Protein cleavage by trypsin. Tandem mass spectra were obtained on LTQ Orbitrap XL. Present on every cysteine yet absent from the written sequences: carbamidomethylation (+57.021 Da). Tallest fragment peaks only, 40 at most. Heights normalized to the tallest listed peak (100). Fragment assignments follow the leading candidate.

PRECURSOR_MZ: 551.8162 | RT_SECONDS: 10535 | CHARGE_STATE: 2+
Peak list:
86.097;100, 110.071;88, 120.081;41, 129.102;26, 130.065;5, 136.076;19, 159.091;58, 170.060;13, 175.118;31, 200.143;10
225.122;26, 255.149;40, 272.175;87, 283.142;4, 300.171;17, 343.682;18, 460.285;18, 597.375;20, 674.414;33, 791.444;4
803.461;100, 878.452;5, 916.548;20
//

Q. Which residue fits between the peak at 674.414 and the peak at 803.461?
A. Peak-to-peak difference 129.047; matches glutamate (E), residue mass 129.043.

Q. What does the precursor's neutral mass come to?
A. The value is 1101.618 Da, the product of (m/z − 1.00728) and 2.

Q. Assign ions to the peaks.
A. {"y_1 +R": 175.118, "y_4 +LTA": 460.285, "y_6 +TI": 674.414, "y_7 +E": 803.461, "y_8 +L": 916.548, "b_2 +WL": 300.171, "a_2": 272.175, "imm. L/I": 86.097, "imm. W": 159.091}

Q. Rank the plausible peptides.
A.
1) WLETILTAR: near certain